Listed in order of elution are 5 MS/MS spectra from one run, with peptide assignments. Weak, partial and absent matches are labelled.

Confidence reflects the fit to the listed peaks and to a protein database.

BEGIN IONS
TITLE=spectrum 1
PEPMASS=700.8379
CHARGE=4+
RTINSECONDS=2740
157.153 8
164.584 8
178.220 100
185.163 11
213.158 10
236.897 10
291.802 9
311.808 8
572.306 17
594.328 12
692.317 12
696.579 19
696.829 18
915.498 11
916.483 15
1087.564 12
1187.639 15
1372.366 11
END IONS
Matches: {"WSMPELAEVEENK[GG]KMSQPGSPSPK": "very weak", "WSMPELAEVEENKK[GG]MSQPGSPSPK": "very weak"}
Fragment ions under the best match:
| m/z | ion |
|---|---|
| 572.306 | y_6 |
| 696.579 | prec-NH3++++ |
| 696.829 | prec-NH3++++ isotope |

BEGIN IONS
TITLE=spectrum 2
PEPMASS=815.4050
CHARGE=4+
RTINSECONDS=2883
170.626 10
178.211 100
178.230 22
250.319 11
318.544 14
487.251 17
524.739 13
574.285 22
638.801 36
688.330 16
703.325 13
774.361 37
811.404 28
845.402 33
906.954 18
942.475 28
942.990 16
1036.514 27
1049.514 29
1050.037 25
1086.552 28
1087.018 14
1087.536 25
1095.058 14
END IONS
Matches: {"KESKEEETSIDVAGKPNEVTK[GG]AAESPDQK": "strong"}
Error: +0.3 ppm
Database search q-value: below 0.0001
Fragment ions:
| m/z | ion |
|---|---|
| 487.251 | y_4 |
| 524.739 | b_9++ |
| 574.285 | y_5 |
| 638.801 | b_11++ |
| 688.330 | b_12++ |
| 703.325 | y_6 |
| 774.361 | y_7 |
| 845.402 | y_8 |
| 906.954 | y_16++ |
| 942.475 | y_17++ |
| 1049.514 | y_19++ |
| 1086.552 | b_20++ |
| 1087.536 | y_9 |

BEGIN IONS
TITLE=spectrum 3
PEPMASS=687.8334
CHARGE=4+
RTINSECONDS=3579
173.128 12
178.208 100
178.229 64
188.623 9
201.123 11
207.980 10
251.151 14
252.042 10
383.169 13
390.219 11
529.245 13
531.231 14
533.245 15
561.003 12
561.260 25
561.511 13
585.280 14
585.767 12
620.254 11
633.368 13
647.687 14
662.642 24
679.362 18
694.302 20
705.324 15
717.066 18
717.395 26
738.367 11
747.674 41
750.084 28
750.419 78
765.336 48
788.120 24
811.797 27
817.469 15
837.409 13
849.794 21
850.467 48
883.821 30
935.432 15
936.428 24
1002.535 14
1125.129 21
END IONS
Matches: {"IHFHNLQGEK[GG]FYNAGLAYC[Carbamidomethyl]HSK": "weak"}
Fragment ions:
| m/z | ion |
|---|---|
| 251.151 | b_2 |
| 383.169 | y_6++ |
| 531.231 | y_4 |
| 694.302 | y_5 |
| 765.336 | y_6 |
| 935.432 | y_8 |

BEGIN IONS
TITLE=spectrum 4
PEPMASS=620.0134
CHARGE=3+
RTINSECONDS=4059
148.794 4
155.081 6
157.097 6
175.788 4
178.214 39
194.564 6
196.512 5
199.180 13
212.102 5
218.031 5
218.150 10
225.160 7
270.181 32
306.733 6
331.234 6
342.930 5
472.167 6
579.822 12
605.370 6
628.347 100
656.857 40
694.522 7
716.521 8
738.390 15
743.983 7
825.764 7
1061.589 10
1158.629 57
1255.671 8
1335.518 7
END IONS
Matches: {"GVLLYGPPGC[Carbamidomethyl]GK[GG]TLIAK": "strong"}
Error: +0.1 ppm
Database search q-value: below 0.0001
Fragment ions:
| m/z | ion |
|---|---|
| 155.081 | int GP |
| 157.097 | b_2 |
| 218.150 | y_2 |
| 270.181 | b_3 |
| 331.234 | y_3 |
| 579.822 | y_10++ |
| 628.347 | y_11++ |
| 656.857 | y_12++ |
| 738.390 | y_13++ |
| 1061.589 | y_9 |
| 1158.629 | y_10 |
| 1255.671 | y_11 |

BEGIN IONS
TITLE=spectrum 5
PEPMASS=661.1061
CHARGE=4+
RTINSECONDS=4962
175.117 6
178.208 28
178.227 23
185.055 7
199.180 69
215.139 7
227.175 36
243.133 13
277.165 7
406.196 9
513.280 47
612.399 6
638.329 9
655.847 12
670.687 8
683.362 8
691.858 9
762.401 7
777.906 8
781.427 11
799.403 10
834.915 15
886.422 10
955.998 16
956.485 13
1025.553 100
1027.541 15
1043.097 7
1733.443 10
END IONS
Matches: {"LILEYVK[GG]ASEAGEVPFNHEILR": "strong"}
Error: +1.6 ppm
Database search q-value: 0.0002
Fragment ions:
| m/z | ion |
|---|---|
| 175.117 | y_1 |
| 199.180 | a_2 |
| 215.139 | int LE-CO |
| 227.175 | b_2 |
| 243.133 | int LE |
| 406.196 | int LEY |
| 513.280 | y_8++ |
| 655.847 | y_11++ |
| 670.687 | y_17+++ |
| 781.427 | y_6 |
| 799.403 | y_14++ |
| 834.915 | y_15++ |
| 955.998 | y_16++ |
| 1025.553 | y_8 |

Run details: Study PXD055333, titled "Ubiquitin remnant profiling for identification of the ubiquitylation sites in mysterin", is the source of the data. Source species: Homo sapiens. The enzyme used for digestion was trypsin. Spectra were acquired by HCD fragmentation; the instrument was Orbitrap Fusion Lumos.